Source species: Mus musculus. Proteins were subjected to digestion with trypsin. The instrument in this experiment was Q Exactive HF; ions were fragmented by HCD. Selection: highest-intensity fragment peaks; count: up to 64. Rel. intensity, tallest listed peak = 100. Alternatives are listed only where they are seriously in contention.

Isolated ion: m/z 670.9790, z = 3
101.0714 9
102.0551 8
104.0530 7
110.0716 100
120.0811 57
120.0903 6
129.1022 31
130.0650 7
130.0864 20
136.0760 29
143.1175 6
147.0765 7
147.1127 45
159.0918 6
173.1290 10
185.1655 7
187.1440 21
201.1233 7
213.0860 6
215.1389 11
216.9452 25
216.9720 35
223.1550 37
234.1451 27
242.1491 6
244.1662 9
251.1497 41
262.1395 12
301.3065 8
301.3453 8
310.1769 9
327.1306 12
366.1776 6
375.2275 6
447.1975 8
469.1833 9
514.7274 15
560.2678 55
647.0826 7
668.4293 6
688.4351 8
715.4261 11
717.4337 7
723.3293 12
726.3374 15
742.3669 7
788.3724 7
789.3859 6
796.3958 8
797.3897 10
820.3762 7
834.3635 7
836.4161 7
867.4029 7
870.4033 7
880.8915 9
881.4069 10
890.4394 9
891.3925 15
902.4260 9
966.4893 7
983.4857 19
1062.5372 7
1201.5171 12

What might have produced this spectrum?
HLN[Deamidated]EIDLFHCIDPNDSK
How sure: 0.98

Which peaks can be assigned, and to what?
{"imm(H)": 110.0716, "imm(F)": 120.0811, "y5": 560.2678, "y1": 147.1127, "b2": 251.1497, "a2": 223.1550, "y1-H2O": 129.1022, "y2": 234.1451, "y1-NH3": 130.0864, "b8": 983.4857, "y9 2+": 514.7274, "y8": 891.3925, "b12 2+": 726.3374, "int(DPN)": 327.1306, "b6": 723.3293, "y15 2+": 880.8915, "int(HCID)": 469.1833, "imm(E)": 102.0551, "b7": 836.4161, "y7": 788.3724, "int(DP)": 213.0860, "b3": 366.1776}

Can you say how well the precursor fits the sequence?
Calculation gives m/z 670.9790, hence an error of -0.1 ppm.

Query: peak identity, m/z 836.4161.
The signal at m/z 836.4161 corresponds to b7, namely the first 7 residues (HLNEIDL), charge 1+.

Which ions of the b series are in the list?
b2, b3, b6, b7, b8 and b12.

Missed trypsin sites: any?
It has none.